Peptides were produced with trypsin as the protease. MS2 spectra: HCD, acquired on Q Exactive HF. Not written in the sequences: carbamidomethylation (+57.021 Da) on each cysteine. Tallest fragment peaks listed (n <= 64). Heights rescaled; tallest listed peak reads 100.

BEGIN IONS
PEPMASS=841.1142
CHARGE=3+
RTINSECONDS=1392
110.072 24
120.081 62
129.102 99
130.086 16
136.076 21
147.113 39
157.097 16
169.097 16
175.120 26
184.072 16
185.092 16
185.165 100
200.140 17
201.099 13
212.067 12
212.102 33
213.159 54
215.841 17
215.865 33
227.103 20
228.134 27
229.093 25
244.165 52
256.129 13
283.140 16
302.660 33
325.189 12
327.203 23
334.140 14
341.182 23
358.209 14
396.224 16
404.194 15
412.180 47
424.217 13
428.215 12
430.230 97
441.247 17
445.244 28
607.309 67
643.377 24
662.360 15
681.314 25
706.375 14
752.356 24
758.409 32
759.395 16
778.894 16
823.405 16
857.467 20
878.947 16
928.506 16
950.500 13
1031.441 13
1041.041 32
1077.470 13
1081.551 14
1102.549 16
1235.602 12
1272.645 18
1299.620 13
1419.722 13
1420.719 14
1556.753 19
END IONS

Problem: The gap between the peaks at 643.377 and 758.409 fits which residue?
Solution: Here the gap is 115.032, a match for aspartate (D) with its residue mass of 115.027.

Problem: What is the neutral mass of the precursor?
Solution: 2520.321 Da, obtained as 3 × (m/z − 1.00728).

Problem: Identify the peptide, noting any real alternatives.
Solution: {"VLNNPNITVHFNTEAVDVVSNPK": "fairly confident, 90%"}

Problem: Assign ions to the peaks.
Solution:
147.113  y1 +K
244.165  y2 +P
358.209  y3 +N
445.244  y4 +S
643.377  y6 +VV
758.409  y7 +D
857.467  y8 +V
928.506  y9 +A
1272.645  y12 +NTE
1419.722  y13 +F
1556.753  y14 +H
778.894  y14^2+
878.947  y16^2+ +TV
1041.041  y19^2+ +PNI
213.159  b2 +VL
327.203  b3 +N
441.247  b4 +N
129.102  y1-18
130.086  y1-17
341.182  y3-17
428.215  y4-17
424.217  b4-17
185.165  a2
200.140  LN-28 internal
201.099  NN-28 internal
212.102  NP internal
228.134  LN internal
229.093  NN internal
325.189  PNI internal
662.360  PNITVH internal
110.072  immonium H
120.081  immonium F
1420.719  y13 iso1

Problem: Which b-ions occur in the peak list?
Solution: b2, b3 and b4.

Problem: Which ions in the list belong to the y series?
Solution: y1, y2, y3, y4, y6, y7, y8, y9, y12, y13, y14, y16 and y19.

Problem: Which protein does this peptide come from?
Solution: Thioredoxin reductase (LOC100829068, A0A0Q3NCX3), residues 268 to 290.